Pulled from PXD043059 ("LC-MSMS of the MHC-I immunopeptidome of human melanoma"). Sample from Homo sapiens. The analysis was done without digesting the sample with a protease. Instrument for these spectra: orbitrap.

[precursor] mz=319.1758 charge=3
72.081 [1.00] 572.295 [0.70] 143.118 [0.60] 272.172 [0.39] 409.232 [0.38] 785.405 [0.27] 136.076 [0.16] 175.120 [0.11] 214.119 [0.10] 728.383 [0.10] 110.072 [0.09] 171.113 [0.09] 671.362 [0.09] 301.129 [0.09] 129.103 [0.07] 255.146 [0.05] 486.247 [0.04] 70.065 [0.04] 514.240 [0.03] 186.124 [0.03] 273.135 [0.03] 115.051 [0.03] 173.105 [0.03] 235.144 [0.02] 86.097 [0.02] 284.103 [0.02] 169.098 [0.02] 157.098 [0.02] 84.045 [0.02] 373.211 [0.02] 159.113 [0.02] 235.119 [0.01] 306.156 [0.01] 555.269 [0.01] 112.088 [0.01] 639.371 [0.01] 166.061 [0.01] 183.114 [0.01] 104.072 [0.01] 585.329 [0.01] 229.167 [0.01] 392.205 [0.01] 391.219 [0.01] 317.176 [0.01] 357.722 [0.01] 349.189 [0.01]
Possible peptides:
- AVGGVYHPR (secure)
Mods: none | Precursor mass error: +2.1 ppm | Matched intensity: 92% | Bonds covered: 7 of 8 | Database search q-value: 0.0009 | From protein: Glutathione S-transferase 3, mitochondrial (MGST3, O14880) | Protein's organism: Homo sapiens
Assigned peaks:
| m/z | ion |
|---|---|
| 175.120 | y1 |
| 272.172 | y2 |
| 409.232 | y3 |
| 572.295 | y4 |
| 671.362 | y5 |
| 728.383 | y6 |
| 785.405 | y7 |
| 171.113 | b2 |
| 255.146 | y2-17 |
| 391.219 | y3-18 |
| 392.205 | y3-17 |
| 555.269 | y4-17 |
| 143.118 | a2 |
| 115.051 | int(GG) |
| 129.103 | int(VG-28) |
| 157.098 | int(VG) |
| 214.119 | int(VGG) |
| 235.119 | int(HP) |
| 273.135 | int(YH-28) |
| 301.129 | int(YH) |
| 70.065 | Imm-P |
| 72.081 | Imm-V |
| 110.072 | Imm-H |
| 112.088 | Imm-R-17 |
| 136.076 | Imm-Y |